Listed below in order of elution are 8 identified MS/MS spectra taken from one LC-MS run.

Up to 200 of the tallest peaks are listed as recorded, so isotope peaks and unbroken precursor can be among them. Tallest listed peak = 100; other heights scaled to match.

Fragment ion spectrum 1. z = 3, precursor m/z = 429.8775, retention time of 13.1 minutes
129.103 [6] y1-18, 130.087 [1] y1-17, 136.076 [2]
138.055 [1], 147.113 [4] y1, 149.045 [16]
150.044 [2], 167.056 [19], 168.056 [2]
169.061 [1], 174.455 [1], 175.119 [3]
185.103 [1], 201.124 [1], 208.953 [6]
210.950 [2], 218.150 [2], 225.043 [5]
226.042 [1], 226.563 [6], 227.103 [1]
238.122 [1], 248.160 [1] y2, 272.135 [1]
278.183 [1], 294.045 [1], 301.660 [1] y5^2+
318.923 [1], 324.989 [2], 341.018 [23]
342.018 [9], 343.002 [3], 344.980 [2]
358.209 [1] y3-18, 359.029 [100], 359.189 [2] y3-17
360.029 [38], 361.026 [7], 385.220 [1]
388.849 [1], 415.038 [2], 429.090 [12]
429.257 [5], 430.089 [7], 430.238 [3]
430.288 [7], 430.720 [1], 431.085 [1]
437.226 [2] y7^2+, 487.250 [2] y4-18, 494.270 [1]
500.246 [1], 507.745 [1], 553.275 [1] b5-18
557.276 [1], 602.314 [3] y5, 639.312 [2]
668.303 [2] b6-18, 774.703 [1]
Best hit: EGDLRDPEQTK
Est. probability: 0.90
Competing matches: none in contention
Chemical formula: C52H86N16O22
Theoretical neutral mass: 1286.6103 Da
Share of listed intensity explained: 8%
Cleavages seen: 4 of 10
Residues whose order the peaks leave open: E1-L4, R5-D6, P7-Q9

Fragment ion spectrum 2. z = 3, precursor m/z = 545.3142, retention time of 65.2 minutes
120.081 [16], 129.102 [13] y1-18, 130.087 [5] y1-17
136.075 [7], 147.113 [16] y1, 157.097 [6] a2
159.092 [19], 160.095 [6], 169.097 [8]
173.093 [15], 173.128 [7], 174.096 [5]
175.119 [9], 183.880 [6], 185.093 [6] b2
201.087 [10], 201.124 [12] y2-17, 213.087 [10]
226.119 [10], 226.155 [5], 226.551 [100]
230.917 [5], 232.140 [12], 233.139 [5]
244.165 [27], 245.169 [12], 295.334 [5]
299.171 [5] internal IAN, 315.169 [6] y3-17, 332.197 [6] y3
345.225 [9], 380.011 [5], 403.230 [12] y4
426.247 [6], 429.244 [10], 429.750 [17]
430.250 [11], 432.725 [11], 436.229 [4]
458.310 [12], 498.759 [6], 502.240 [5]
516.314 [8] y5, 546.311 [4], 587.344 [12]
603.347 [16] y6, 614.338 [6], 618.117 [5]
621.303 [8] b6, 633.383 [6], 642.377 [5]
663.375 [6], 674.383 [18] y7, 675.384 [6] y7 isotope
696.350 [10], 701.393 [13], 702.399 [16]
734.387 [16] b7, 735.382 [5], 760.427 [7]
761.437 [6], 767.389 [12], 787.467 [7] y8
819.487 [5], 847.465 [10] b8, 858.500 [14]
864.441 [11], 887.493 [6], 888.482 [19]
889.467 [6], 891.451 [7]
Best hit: SPEAHVLLLASIANAK
Est. probability: 0.99
Competing matches: none in contention
Chemical formula: C73H124N20O22
Theoretical neutral mass: 1632.9199 Da
Share of listed intensity explained: 24%
Cleavages seen: 10 of 15
Residues whose order the peaks leave open: S1-P2, E3-V6, N14-A15

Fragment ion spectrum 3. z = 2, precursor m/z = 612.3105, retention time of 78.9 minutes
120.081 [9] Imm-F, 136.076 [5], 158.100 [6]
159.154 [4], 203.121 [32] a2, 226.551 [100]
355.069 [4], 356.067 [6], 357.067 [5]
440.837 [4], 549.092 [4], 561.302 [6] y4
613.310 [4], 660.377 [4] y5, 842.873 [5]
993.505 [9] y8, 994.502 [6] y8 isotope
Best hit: MVGFEVWEVK
Est. probability: 0.90
Competing matches: none in contention
Chemical formula: C58H86N12O15S
Theoretical neutral mass: 1222.6056 Da
Share of listed intensity explained: 31%
Cleavages seen: 3 of 9
Residues whose order the peaks leave open: M1-V2, G3-E5, W7-K10

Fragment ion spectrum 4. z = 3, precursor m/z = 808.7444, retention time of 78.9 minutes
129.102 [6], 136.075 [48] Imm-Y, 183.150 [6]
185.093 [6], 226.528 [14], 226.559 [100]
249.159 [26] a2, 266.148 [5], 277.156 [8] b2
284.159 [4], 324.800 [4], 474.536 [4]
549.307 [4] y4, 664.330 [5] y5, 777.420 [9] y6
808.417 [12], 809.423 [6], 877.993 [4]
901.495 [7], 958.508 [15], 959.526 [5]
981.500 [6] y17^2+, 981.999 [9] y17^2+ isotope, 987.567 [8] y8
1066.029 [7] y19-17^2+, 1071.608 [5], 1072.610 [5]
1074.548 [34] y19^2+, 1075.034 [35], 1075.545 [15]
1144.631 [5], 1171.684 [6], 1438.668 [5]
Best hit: YLGEETARPAYGEPIIDVFQR
Est. probability: 0.90
Competing matches: none in contention
Chemical formula: C110H166N28O34
Theoretical neutral mass: 2423.2121 Da
Share of listed intensity explained: 37%
Cleavages seen: 6 of 20
Residues whose order the peaks leave open: Y1-L2, G3-E4, E5-E13, P14-I15, V18-R21

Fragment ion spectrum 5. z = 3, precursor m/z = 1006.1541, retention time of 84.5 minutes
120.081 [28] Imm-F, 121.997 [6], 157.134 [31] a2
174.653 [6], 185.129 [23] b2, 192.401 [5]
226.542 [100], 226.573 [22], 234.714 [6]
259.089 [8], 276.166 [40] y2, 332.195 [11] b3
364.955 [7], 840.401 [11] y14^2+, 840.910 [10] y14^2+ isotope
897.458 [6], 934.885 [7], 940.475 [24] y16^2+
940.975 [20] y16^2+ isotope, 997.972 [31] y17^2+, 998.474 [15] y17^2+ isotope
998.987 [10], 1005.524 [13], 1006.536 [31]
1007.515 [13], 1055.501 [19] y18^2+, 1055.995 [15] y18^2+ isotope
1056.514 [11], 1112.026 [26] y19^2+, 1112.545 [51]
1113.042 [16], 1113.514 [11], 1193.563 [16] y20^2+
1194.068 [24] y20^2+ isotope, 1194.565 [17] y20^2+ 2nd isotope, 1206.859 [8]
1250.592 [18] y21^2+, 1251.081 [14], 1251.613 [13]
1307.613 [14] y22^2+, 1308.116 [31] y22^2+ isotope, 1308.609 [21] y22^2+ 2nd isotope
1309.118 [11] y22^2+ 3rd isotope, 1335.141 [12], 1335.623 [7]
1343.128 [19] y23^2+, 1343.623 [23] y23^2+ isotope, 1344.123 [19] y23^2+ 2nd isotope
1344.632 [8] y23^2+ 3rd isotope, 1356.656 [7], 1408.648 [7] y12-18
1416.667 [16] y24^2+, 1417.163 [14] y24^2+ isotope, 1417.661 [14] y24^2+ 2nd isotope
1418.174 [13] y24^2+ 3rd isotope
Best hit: AIFANNYLDDSIRPAGYIEWQSTDTR
Est. probability: 0.90
Competing matches: none in contention
Chemical formula: C134H198N36O44
Theoretical neutral mass: 3015.4363 Da
Share of listed intensity explained: 60%
Cleavages seen: 11 of 25
Residues whose order the peaks leave open: A1-I2, S11-I12, R13-D24, T25-R26

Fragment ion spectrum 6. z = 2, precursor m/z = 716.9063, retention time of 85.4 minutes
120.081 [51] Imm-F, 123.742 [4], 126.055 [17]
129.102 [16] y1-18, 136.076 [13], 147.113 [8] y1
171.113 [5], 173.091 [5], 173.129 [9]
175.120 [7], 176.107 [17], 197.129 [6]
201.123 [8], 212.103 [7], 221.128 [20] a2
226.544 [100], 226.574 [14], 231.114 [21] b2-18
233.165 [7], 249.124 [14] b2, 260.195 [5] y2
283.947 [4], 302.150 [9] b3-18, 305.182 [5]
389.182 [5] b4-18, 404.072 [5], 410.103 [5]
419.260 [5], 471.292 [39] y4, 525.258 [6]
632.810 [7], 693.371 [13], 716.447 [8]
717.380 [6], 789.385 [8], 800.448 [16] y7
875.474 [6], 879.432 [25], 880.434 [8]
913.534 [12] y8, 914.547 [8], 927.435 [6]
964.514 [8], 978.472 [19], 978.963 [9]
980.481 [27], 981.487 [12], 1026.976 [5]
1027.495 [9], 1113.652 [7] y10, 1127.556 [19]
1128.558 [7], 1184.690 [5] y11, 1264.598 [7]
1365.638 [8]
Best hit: FTASLLDTLPNLK
Est. probability: 0.99
Competing matches: none in contention
Chemical formula: C66H109N15O20
Theoretical neutral mass: 1431.7973 Da
Share of listed intensity explained: 33%
Cleavages seen: 7 of 12
Residues whose order the peaks leave open: F1-T2, S4-L5, D7-L9, P10-N11

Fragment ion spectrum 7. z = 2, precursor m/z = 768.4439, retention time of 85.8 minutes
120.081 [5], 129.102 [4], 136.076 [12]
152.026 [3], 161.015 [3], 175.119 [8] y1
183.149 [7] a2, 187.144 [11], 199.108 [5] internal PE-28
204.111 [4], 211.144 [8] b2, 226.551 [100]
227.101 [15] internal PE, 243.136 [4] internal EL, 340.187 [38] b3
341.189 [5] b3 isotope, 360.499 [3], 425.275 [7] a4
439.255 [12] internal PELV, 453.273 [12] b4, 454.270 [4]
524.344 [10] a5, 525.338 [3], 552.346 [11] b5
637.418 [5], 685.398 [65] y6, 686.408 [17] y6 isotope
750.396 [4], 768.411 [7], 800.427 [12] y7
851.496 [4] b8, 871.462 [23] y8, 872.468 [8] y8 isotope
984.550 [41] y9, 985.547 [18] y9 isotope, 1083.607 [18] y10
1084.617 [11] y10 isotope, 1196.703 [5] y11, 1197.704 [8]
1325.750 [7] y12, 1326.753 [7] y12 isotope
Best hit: LPELVLADPSNLVR
Est. probability: 0.99
Competing matches: none in contention
Chemical formula: C69H118N18O21
Theoretical neutral mass: 1534.8719 Da
Share of listed intensity explained: 68%
Cleavages seen: 8 of 13
Residues whose order the peaks leave open: L1-P2, P9-V13

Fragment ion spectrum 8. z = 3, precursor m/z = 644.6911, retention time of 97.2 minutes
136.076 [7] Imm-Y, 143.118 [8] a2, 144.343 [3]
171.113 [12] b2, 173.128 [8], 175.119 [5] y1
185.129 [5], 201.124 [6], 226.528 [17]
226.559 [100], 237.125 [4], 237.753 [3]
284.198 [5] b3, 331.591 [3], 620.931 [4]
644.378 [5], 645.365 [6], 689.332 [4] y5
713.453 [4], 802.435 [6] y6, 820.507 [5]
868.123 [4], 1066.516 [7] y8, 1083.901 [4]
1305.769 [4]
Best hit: VALAVLEGLTYLYDVHR
Est. probability: 0.90
Competing matches: none in contention
Chemical formula: C90H142N22O25
Theoretical neutral mass: 1931.0516 Da
Share of listed intensity explained: 23%
Cleavages seen: 6 of 16
Residues whose order the peaks leave open: V1-A2, A4-L9, T10-Y11, Y13-H16

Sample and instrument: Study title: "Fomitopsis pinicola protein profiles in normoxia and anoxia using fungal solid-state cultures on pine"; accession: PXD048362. In terms of species, the sample is from Fomitopsis pinicola. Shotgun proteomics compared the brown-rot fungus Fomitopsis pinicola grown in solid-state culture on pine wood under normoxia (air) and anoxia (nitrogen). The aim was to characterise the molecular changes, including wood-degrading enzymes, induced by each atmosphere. Cleavage enzyme: trypsin. MS used: Orbitrap Exploris 480.